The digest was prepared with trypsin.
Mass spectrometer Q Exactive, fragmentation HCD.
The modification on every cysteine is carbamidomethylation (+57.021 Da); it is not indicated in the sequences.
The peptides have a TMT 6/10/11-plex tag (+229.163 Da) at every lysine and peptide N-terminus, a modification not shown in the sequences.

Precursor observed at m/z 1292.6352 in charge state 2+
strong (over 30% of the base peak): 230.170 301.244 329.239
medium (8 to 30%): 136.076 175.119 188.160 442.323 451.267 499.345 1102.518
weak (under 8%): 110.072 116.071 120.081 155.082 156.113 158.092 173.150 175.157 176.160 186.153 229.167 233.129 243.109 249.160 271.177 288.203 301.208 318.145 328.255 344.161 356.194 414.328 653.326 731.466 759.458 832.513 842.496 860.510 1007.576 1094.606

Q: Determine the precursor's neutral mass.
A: A neutral mass of 2583.256 Da follows from (m/z − 1.00728) × 2.

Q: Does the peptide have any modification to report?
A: None to report.

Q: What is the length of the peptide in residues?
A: A total of 20 residues.

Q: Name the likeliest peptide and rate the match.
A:
1. VLGPYTFSICDTSNFSDYIR | 99%

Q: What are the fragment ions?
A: 120.081: F immonium, 136.076: Y immonium, 155.082: int GP, 158.092: y1-NH3, 175.119: y1, 230.170: tag ion, 271.177: y2-NH3, 288.203: y2, 301.244: a1, 318.145: int GPY, 329.239: b1, 414.328: a2, 442.323: b2, 451.267: y3, 499.345: b3, 653.326: y5, 731.466: a5, 759.458: b5, 832.513: a6, 842.496: b6-H2O, 860.510: b6, 1007.576: b7, 1094.606: b8, 1102.518: y9

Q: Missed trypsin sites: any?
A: No.

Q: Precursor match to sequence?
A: By calculation the m/z is 1292.6332, which means an error of +1.6 ppm.

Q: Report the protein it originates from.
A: Ubiquitin-like modifier-activating enzyme 1 (Uba1, Q02053), residues 269 to 288.